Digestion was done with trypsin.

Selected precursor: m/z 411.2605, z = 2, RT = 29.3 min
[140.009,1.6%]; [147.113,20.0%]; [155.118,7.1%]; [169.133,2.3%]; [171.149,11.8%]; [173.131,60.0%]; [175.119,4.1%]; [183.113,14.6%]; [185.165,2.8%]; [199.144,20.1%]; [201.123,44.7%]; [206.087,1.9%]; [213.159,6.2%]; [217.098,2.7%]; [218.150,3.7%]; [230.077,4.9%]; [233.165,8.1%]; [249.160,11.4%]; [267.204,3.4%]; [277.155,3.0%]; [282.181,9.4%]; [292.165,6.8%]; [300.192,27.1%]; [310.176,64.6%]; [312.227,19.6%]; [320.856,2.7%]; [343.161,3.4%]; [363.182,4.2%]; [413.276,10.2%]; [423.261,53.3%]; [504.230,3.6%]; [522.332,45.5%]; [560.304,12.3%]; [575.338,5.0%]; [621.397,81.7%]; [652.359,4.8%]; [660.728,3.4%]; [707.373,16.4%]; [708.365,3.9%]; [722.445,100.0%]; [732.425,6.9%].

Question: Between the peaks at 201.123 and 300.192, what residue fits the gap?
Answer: With a residue mass of 99.068, valine (V) matches the gap of 99.069.

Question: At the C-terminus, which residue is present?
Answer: K = lysine.

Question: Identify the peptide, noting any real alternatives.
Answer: VTVVLYK
Reliability: very strong, 99%
Runners-up: nothing close

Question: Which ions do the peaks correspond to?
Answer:
147.113  y1
310.176  y2
423.261  y3
522.332  y4
621.397  y5
722.445  y6
201.123  b2
300.192  b3
292.165  y2-H2O
183.113  b2-H2O
282.181  b3-H2O
173.131  a2
171.149  internal VV-CO
185.165  internal VL-CO
199.144  internal VV
213.159  internal VL
249.160  internal LY-CO
277.155  internal LY
312.227  internal VVL
413.276  internal TVVL

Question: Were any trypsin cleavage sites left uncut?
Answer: Count: 0.

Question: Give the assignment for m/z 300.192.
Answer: It is b3 at m/z 300.192: the first 3 residues (VTV), charge 1+.

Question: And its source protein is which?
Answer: SNF1-related protein kinase regulatory subunit beta-2 (KINB2, Q9SCY5), residues 279 to 285; the same sequence is also encoded elsewhere (other genes: 3).

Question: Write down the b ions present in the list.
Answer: b2 and b3.